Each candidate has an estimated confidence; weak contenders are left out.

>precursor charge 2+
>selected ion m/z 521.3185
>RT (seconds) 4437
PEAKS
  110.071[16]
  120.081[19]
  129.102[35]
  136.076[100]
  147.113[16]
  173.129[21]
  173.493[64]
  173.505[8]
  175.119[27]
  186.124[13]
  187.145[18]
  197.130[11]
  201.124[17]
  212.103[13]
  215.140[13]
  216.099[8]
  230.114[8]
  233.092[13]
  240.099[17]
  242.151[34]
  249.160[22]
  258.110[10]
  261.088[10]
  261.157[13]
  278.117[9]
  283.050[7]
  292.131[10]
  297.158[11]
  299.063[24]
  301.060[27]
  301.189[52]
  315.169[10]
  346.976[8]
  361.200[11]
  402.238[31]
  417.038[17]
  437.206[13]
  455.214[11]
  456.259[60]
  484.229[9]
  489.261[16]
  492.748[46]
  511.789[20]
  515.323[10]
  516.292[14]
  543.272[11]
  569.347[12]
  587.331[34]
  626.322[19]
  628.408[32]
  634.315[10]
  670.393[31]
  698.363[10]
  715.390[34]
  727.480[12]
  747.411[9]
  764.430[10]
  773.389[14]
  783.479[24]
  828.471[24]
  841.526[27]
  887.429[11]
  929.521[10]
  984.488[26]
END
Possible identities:
#1 VTNVLITPGK - 0.99
PTMs: none
Theoretical neutral mass: 1040.6230 Da
Mass error: -0.5 ppm
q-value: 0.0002
Protein match: Proline-rich protein 11 (PRR11, Q96HE9)
Protein's organism: Homo sapiens
Ions assigned:
- y1, 147.113
- y3, 301.189
- y4, 402.238
- y5, 515.323
- y6, 628.408
- y7, 727.480
- y8, 841.526
- b2, 201.124
- b3, 315.169
- y1-H2O, 129.102
- y2-H2O, 186.124
- y5-H2O²⁺, 249.160
- b3-H2O, 297.158
- a2, 173.129
Likely co-fragmented peptide: QEITLPPSR/2 at m/z 520.79, with y1 175.119, b2 258.110, y4 456.259, y5 569.347, y6 670.393, y7 783.479

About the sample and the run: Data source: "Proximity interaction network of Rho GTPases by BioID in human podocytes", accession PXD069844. Species sampled: Homo sapiens. Recorded for this sample: material: immortalized podocytes, streptavidin pulldown; treatment: BioID bait Rac1; genotype: wild type. The proteins had been digested by trypsin. These spectra were measured on Orbitrap Fusion.